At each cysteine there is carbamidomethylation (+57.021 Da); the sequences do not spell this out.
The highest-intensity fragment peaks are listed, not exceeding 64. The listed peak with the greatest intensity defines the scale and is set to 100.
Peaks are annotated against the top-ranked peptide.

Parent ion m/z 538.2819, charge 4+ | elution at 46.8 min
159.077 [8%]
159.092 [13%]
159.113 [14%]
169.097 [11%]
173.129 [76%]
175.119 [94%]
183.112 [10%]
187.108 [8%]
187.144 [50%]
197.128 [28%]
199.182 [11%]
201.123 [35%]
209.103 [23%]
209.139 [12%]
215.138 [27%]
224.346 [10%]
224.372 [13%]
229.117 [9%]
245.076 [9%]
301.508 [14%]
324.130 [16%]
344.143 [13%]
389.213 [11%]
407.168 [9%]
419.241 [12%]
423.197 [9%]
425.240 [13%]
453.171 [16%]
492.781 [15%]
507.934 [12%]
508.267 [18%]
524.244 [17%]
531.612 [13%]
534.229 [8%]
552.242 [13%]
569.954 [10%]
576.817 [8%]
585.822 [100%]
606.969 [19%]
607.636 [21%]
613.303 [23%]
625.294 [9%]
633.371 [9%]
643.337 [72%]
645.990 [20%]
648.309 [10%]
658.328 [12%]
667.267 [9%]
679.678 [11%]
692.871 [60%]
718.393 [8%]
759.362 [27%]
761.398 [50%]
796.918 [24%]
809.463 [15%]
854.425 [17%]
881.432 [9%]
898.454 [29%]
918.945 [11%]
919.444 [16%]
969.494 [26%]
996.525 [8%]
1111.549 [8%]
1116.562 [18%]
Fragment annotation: 159.077 -> internal SA | 159.092 -> immonium W | 169.097 -> internal AP | 173.129 -> internal TV-CO | 175.119 -> y1 | 183.112 -> internal TV-H2O | 187.144 -> a2 | 197.128 -> b2-H2O | 201.123 -> internal TV | 209.103 -> internal AH | 215.138 -> b2 | 229.117 -> internal VE | 245.076 -> internal ED | 324.130 -> internal DAH | 344.143 -> internal VED | 389.213 -> y3 | 423.197 -> internal DAHV | 425.240 -> b4-H2O | 453.171 -> internal EDAH | 492.781 -> y9^2 | 507.934 -> y13^3 | 508.267 -> y13^3 13C | 531.612 -> y14^3 | 569.954 -> y15^3 | 576.817 -> y10-H2O^2 | 585.822 -> y10^2 | 643.337 -> y11^2 | 645.990 -> y17^3 | 679.678 -> y18^3 | 692.871 -> y12^2 | 761.398 -> y13^2 | 796.918 -> y14^2 | 809.463 -> y7-NH3 | 854.425 -> y15^2 | 918.945 -> y16^2 | 919.444 -> y16^2 13C
Best match: ITVEDAHVDWSAPALRVDR
Chance of being right: 99%

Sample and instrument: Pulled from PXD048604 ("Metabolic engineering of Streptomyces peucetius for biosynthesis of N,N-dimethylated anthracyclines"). The sample material stems from Streptomyces peucetius subsp. caesius. Protease: trypsin. Fragmentation was carried out by HCD, with Q Exactive HF as the instrument.